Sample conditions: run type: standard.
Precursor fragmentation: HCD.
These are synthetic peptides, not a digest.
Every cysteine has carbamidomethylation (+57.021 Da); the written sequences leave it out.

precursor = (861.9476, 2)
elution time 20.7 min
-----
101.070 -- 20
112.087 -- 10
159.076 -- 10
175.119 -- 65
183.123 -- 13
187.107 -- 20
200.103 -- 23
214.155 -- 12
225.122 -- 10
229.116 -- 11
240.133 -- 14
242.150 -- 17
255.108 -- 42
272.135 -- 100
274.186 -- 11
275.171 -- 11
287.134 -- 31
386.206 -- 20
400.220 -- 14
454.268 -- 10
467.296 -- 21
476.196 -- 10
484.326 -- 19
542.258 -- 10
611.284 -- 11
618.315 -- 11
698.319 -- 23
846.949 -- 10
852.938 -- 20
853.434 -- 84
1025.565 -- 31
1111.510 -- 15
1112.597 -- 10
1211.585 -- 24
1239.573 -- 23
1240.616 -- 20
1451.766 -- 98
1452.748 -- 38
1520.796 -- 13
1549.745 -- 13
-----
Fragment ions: {"175.119": "y1", "274.186": "y2", "484.326": "y4", "1025.565": "y9", "1112.597": "y10", "1451.766": "y14", "272.135": "b2", "611.284": "b6", "698.319": "b7", "1111.510": "b11", "1239.573": "b12", "467.296": "y4-NH3", "1549.745": "y15-NH3", "255.108": "b2-NH3", "852.938": "parent-H2O 2+", "853.434": "parent-NH3 2+", "159.076": "internal AS", "542.258": "internal PTSQQ", "101.070": "imm Q", "112.087": "imm R-NH3"}
Candidates: {"RDPNGASPTSQQPLVR": "90%"}
Monoisotopic mass: 1721.8809 Da; Matched intensity: 66%; Bond coverage: 7 of 15; Precursor neutral mass: 1721.881 Da; Stretches of unproven order: R1-D2, P3-A6, P8-Q11, P13-L14